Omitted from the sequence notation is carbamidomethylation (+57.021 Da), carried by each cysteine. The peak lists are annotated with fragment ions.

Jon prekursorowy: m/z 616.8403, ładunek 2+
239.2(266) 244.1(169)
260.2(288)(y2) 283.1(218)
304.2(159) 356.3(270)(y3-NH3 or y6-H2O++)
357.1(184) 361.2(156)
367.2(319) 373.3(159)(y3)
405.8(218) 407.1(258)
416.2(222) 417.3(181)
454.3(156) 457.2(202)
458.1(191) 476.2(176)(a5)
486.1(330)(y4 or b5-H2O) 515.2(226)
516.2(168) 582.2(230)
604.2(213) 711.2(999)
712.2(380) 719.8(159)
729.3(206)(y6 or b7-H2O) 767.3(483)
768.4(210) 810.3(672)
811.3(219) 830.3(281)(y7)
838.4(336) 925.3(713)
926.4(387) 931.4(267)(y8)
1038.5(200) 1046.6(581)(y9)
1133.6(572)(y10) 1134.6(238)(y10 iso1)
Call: VSDTTNELLLK
Probability correct: 0.99
PTMs: none
Calculated mass: 1231.6660 Da
Precursor mass error: +0.1 ppm
Cleavages seen: 6 of 10
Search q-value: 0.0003
Protein's organism: Bacillus subtilis
Order not shown by the fragments: T5-L8, L10-K11

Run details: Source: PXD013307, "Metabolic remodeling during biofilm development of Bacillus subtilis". Sample source (organism): Bacillus subtilis subsp. subtilis NCIB 3610 = ATCC 6051 = DSM 10. Sample conditions: strain: NCIB 3610; material: pellicle biofilm cells; time: 28 h. Digestion protease: trypsin. Fragmented using HCD. Expect fragment mass errors of up to 0.5 m/z.